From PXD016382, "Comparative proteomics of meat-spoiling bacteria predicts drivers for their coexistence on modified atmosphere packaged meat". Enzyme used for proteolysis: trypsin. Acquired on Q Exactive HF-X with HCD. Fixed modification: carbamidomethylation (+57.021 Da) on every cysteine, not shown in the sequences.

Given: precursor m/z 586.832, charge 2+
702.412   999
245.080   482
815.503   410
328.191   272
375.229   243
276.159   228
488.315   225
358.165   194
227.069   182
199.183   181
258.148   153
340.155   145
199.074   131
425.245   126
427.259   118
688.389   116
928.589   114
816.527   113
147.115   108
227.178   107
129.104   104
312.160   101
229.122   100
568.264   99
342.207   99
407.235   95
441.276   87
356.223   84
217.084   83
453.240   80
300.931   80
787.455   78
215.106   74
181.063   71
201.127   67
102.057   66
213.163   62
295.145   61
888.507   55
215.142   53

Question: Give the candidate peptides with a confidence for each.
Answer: EDLIDVLVEK (confidence 0.99)

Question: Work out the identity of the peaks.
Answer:
m/z 147.115: y1+ +K
m/z 276.159: y2+ +E
m/z 375.229: y3+ +V
m/z 488.315: y4+ +L
m/z 702.412: y6+ +DV
m/z 815.503: y7+ +I
m/z 928.589: y8+ +L
m/z 245.080: b2+ +ED
m/z 358.165: b3+ +L
m/z 129.104: y1-H2O+
m/z 258.148: y2-H2O+
m/z 227.069: b2-H2O+
m/z 340.155: b3-H2O+
m/z 453.240: b4-H2O+
m/z 568.264: b5-H2O+
m/z 102.057: a1+
m/z 217.084: a2+
m/z 199.183: int(LI-CO)
m/z 201.127: int(DL-CO)
m/z 213.163: int(VL)
m/z 215.106: int(DV)
m/z 227.178: int(LI)
m/z 229.122: int(DL)
m/z 328.191: int(IDV)
m/z 342.207: int(DLI)
m/z 427.259: int(DVLV)
m/z 441.276: int(LIDV)

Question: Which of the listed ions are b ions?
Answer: b2 and b3.

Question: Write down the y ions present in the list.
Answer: y1, y2, y3, y4, y6, y7 and y8.